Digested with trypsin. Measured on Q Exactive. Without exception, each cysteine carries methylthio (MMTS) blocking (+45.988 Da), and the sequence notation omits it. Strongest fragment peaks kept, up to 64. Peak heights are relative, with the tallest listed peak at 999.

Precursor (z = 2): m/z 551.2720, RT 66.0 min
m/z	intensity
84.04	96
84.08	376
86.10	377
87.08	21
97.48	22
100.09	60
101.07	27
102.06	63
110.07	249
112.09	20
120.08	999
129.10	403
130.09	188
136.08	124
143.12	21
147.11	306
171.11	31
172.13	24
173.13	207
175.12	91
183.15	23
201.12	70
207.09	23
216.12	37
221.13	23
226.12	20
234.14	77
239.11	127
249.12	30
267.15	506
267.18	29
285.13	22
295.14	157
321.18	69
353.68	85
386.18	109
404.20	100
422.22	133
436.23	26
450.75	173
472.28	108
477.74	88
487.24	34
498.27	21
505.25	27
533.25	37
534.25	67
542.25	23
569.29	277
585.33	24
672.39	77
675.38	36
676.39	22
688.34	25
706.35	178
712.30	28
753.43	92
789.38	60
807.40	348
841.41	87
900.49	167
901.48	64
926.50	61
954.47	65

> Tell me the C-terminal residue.
Lysine, symbol K.

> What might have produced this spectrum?
* FFTHFTSSK	0.99

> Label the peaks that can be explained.
- 147.11: y1
- 234.14: y2
- 321.18: y3
- 422.22: y4
- 569.29: y5
- 706.35: y6
- 353.68: y6++
- 807.40: y7
- 404.20: y7++
- 954.47: y8
- 477.74: y8++
- 295.14: b2
- 533.25: b4
- 129.10: y1-H2O
- 130.09: y1-NH3
- 688.34: y6-H2O
- 789.38: y7-H2O
- 267.15: a2
- 221.13: FT-CO internal
- 239.11: TH internal
- 249.12: FT internal
- 285.13: HF internal
- 386.18: FTH internal
- 84.08: immonium K-NH3
- 110.07: immonium H
- 120.08: immonium F